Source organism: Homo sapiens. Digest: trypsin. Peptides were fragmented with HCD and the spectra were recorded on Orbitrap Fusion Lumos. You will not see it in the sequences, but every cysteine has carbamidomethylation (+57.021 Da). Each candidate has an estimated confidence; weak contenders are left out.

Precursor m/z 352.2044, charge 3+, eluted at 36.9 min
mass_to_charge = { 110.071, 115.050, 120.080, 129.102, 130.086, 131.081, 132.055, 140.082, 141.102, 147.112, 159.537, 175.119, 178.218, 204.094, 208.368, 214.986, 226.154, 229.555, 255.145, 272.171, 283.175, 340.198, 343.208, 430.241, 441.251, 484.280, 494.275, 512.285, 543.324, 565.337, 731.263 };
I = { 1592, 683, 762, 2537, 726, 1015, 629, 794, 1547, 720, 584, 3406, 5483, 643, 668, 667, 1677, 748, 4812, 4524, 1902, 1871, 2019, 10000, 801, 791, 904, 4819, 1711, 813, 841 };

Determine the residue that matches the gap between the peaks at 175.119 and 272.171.
They sit 97.052 apart, and that matches proline (P) (residue mass 97.053).

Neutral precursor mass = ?
Subtract 1.00728 from the m/z and multiply the result by 3: 1053.591 Da.

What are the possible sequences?
K[GG]PTALSAPR
Confidence in the match: 99%

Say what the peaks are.
y1 = 175.119; y2-NH3 = 255.145; y2 = 272.171; b2 = 340.198; y3 = 343.208; y4 = 430.241; b4-H2O = 494.275; b4 = 512.285; y5 = 543.324

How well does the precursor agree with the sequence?
The calculated m/z comes out at 352.2050, for an error of -1.6 ppm.